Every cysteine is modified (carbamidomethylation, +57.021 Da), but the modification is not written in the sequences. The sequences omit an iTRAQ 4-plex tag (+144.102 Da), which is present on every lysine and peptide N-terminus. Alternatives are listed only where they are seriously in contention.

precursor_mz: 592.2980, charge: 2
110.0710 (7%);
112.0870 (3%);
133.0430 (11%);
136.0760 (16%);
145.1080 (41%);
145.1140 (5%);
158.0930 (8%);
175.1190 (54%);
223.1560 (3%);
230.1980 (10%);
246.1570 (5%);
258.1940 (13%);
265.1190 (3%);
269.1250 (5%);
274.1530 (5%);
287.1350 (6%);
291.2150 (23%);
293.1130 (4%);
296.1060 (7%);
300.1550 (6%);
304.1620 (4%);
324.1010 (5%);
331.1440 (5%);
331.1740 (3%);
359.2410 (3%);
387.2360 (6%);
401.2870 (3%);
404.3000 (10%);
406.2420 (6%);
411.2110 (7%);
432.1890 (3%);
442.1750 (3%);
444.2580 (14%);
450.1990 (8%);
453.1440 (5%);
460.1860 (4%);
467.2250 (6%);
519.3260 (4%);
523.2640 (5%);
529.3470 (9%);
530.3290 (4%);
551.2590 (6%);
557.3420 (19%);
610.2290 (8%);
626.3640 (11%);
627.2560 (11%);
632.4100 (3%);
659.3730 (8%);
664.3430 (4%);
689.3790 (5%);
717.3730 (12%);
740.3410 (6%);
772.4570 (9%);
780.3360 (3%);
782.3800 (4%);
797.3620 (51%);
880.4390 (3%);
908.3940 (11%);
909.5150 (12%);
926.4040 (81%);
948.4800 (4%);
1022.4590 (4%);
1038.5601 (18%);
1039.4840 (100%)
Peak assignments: 175.1190 = y1, 304.1620 = y2, 467.2250 = y3, 627.2560 = y4, 740.3410 = y5, 797.3620 = y6, 926.4040 = y7, 258.1940 = b1, 387.2360 = b2, 444.2580 = b3, 557.3420 = b4, 717.3730 = b5, 880.4390 = b6, 158.0930 = y1-17, 287.1350 = y2-17, 450.1990 = y3-17, 610.2290 = y4-17, 780.3360 = y6-17, 908.3940 = y7-18, 230.1980 = a1, 359.2410 = a2, 529.3470 = a4, 689.3790 = a5, 265.1190 = internal-YE-28, 293.1130 = internal-YE, 296.1060 = internal-CY-28, 300.1550 = internal-EGL, 324.1010 = internal-CY, 331.1440 = internal-GLC, 453.1440 = internal-CYE, 460.1860 = internal-EGLC, 112.0870 = R-17 immonium, 133.0430 = C(cam) immonium, 136.0760 = Y immonium, 145.1080 = tag ion
Top candidate: IEGLCYER
Confidence in the match: near certain
Next best: n/a
Molecular formula: C48[13C]3H82N13[15N]O16S
Mass error: -0.9 ppm
Bonds covered: 7 of 7
Protein: Sperm microtubule associated protein 2-like (Spmap2l, Q9DA15)
Position in protein: 347-354
Species: Mus musculus
Precursor neutral mass: 1182.581 Da

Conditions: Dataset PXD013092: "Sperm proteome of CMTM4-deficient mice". Taxon: Mus musculus. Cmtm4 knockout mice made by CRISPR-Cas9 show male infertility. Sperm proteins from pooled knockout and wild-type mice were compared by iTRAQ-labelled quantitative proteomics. Conditions of this sample: material: sperm; itraq mix: Cmtm4 knockout and wild type. Digested with trypsin. Data acquired on Q Exactive.